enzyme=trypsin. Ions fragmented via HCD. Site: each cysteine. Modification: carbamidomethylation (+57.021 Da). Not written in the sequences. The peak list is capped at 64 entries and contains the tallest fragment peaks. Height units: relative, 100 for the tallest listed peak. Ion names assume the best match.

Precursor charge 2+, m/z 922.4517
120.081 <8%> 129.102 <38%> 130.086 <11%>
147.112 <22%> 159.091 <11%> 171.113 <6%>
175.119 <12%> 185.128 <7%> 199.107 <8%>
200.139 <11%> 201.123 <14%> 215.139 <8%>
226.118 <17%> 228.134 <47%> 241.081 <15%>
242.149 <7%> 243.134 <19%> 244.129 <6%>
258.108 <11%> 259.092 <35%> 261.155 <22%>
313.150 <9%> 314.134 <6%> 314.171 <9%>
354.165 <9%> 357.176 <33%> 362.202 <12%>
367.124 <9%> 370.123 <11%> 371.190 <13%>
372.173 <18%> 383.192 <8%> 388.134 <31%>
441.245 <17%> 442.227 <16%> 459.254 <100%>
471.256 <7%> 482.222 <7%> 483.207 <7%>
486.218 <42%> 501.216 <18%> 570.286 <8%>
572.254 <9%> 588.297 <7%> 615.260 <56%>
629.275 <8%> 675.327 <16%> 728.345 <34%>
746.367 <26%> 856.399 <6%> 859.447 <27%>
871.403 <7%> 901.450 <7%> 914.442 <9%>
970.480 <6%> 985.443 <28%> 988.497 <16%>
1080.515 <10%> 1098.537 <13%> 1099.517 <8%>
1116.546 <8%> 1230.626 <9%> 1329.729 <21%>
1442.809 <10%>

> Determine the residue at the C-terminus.
K (lysine).

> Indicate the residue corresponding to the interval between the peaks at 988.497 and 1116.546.
A gap of 128.049 fits glutamine (Q), residue mass 128.059.

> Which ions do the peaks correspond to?
| m/z | ion |
|---|---|
| 147.112 | y1 +K |
| 261.155 | y2 +N |
| 362.202 | y3 +T |
| 459.254 | y4 +P |
| 588.297 | y5 +E |
| 675.327 | y6 +S |
| 746.367 | y7 +A |
| 859.447 | y8 +I |
| 988.497 | y9 +E |
| 1116.546 | y10 +Q |
| 228.134 | b2 +[+43.0058]-AI |
| 357.176 | b3 +E |
| 486.218 | b4 +E |
| 615.260 | b5 +E |
| 728.345 | b6 +L |
| 856.399 | b7 +Q |
| 985.443 | b8 +E |
| 1098.537 | b9 +I |
| 129.102 | y1-H2O |
| 130.086 | y1-NH3 |
| 244.129 | y2-NH3 |
| 441.245 | y4-H2O |
| 442.227 | y4-NH3 |
| 570.286 | y5-H2O |
| 970.480 | y9-H2O |
| 1099.517 | y10-NH3 |
| 1080.515 | b9-H2O |
| 200.139 | a2 |
| 171.113 | internal PT-CO |
| 185.128 | internal IA |
| 199.107 | internal PT |
| 215.139 | internal IE-CO |
| 241.081 | internal EE-H2O |
| 242.149 | internal LQ |
| 243.134 | internal IE |
| 258.108 | internal QE |
| 259.092 | internal EE |
| 313.150 | internal PTN |
| 314.134 | internal SEP |
| 314.171 | internal EIA |
| 354.165 | internal IEE-H2O |
| 370.123 | internal EEE-H2O |
| 371.190 | internal ELQ |
| 372.173 | internal IEE |
| 388.134 | internal EEE |
| 501.216 | internal IEEE |

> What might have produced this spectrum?
1. [+43.0058]-AIEEELQEIASEPTNK | 0.99

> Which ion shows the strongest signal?
The ion observed at m/z 459.254 is y4. It represents the last 4 residues (PTNK), charge 1+.

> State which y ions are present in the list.
y1, y2, y3, y4, y5, y6, y7, y8, y9 and y10.

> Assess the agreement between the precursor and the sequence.
The theoretical value, m/z 922.4496, yields a relative error of +2.2 ppm.